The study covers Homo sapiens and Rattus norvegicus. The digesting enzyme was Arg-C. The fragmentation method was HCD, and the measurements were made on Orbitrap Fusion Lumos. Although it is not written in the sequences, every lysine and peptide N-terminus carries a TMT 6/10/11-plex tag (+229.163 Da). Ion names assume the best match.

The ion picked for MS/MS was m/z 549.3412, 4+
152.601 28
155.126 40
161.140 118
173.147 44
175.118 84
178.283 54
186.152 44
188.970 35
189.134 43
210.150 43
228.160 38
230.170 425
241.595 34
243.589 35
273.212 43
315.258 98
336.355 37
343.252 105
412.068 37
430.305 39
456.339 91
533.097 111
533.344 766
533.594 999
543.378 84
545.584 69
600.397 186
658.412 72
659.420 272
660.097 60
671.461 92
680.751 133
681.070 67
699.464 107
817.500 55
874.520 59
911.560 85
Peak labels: 175.118 -> y1 +R; 343.252 -> b1 +I; 456.339 -> b2 +L; 543.378 -> b3 +S; 600.397 -> b4 +G; 699.464 -> b5 +V; 874.520 -> y5-CH4SO; 817.500 -> y10-H2O++; 315.258 -> a1; 533.344 -> precursor-CH4SO++++; 230.170 -> intact tag; 533.594 -> precursor-CH4SO++++ 13C
Leading candidate: ILSGVVTKMKM[Oxidation]QR 50% / ILSGVVTKM[Oxidation]KMQR 45%
Measured neutral mass: 2193.336 Da